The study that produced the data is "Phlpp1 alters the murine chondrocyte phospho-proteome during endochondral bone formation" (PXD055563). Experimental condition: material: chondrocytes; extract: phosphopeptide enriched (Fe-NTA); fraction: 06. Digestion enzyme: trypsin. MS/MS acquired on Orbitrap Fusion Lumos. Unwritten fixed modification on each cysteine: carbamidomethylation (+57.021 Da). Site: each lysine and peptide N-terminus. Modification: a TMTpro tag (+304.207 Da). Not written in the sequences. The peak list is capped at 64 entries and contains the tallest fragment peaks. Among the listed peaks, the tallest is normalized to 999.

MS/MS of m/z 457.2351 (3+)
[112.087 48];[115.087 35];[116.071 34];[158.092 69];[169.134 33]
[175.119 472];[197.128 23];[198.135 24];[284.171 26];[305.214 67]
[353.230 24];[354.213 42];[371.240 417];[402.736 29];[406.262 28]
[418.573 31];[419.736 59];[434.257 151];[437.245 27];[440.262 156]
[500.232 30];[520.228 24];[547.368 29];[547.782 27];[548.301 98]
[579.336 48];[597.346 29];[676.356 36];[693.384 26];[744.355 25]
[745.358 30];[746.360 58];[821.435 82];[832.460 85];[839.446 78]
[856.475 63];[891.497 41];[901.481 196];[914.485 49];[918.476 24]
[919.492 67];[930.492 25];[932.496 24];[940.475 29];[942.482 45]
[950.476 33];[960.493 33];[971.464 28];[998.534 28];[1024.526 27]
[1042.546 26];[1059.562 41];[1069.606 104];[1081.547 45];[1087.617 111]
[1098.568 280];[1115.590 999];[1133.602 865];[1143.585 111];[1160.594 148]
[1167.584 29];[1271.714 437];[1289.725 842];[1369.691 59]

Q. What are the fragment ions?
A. 175.119 = y1 +R | 371.240 = y3 +PV | 434.257 = b1 +E | 548.301 = b2 +N | 676.356 = b3 +Q | 832.460 = b4 +R | 500.232 = b5²⁺ +S(ph) | 158.092 = y1-NH3 | 353.230 = y3-H2O | 354.213 = y3-NH3 | 440.262 = y4-H3PO4 | 520.228 = y4-H2O | 419.736 = y7-H3PO4²⁺ | 901.481 = b5-H3PO4 | 998.534 = b6-H3PO4 | 406.262 = a1 | 1369.691 = p | 112.087 = imm R-NH3 | 305.214 = cleaved tag

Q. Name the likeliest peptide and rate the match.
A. ENQRS(ph)PVR
Certainty: confident, 99%

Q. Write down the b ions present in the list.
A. b1, b2, b3, b4 and b5.